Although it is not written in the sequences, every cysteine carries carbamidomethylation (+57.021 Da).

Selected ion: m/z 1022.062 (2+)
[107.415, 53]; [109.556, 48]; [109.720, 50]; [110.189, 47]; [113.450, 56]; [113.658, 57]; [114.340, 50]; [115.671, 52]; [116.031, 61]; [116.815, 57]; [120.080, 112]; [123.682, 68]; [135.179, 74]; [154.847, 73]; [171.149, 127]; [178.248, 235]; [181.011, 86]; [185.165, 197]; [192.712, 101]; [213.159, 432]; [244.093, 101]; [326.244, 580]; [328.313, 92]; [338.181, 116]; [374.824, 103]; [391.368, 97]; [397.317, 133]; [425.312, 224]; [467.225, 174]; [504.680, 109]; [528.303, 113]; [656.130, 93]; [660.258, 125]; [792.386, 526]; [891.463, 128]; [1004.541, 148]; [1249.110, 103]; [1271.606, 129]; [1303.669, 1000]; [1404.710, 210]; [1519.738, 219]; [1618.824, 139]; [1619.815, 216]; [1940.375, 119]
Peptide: VLLVVDTPAMLVPLDEYR, probability 0.99
Modifications: none
Monoisotopic mass: 2042.1122 Da
Bond coverage: 11 of 17
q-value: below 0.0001
Measured neutral mass: 2042.109 Da
Residues whose order the peaks leave open: V1-L2, P8-M10, P13-D15, Y17-R18
Peaks accounted for: y2 at 338.181; y3 at 467.225; y6 at 792.386; y7 at 891.463; y8 at 1004.541; y11 at 1303.669; y12 at 1404.710; y13 at 1519.738; y14 at 1618.824; b2 at 213.159; b3 at 326.244; b4 at 425.312; a2 at 185.165; a4 at 397.317; y14 iso1 at 1619.815

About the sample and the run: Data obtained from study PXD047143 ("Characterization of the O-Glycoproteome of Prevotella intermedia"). Species of origin: Prevotella intermedia ATCC 25611 = DSM 20706. The sample: strain: ATCC 25611. Proteins were digested with trypsin. Instrument | Orbitrap Fusion Lumos.